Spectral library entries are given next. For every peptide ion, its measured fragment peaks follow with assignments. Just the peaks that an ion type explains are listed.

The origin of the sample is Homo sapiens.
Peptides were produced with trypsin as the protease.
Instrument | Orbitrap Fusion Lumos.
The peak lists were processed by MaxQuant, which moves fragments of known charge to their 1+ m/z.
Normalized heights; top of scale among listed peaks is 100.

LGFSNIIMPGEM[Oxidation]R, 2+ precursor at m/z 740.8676
102.05 (int. 14) [imm E];
112.09 (int. 2) [imm R-17];
120.08 (int. 49) [imm F];
143.12 (int. 9) [a2];
171.11 (int. 26) [b2];
175.12 (int. 25) [y1];
258.16 (int. 4) [y2-64];
297.16 (int. 4) [SNI-18 internal];
315.17 (int. 8) [SNI internal];
318.19 (int. 6) [b3];
322.16 (int. 6) [y2];
349.15 (int. 6) [FSN internal];
405.21 (int. 5) [b4];
502.23 (int. 12) [b5-17];
519.26 (int. 6) [b5];
541.28 (int. 46) [y5-64];
588.24 (int. 5) [y5-17];
605.28 (int. 38) [y5];
615.32 (int. 10) [b6-17];
672.32 (int. 44) [y6-64];
736.31 (int. 32) [y6];
785.40 (int. 100) [y7-64];
849.40 (int. 55) [y7];
898.49 (int. 24) [y8-64];
962.49 (int. 7) [y8];
1012.53 (int. 16) [b10-18];
1099.56 (int. 27) [y10-64];
1163.57 (int. 7) [y10]
P(correct): 0.99

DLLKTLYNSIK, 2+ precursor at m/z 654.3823
129.10 (int. 2) [y1-18];
147.11 (int. 3) [y1];
201.12 (int. 57) [a2];
229.12 (int. 59) [b2];
342.20 (int. 4) [b3];
347.23 (int. 5) [y3];
540.32 (int. 1) [y9^2];
820.46 (int. 4) [y7-18];
838.47 (int. 3) [y7];
948.55 (int. 6) [y8-18];
966.57 (int. 100) [y8]
P(correct): 0.95
Alternatives: DLLKTLYNISK (prob. 0.05)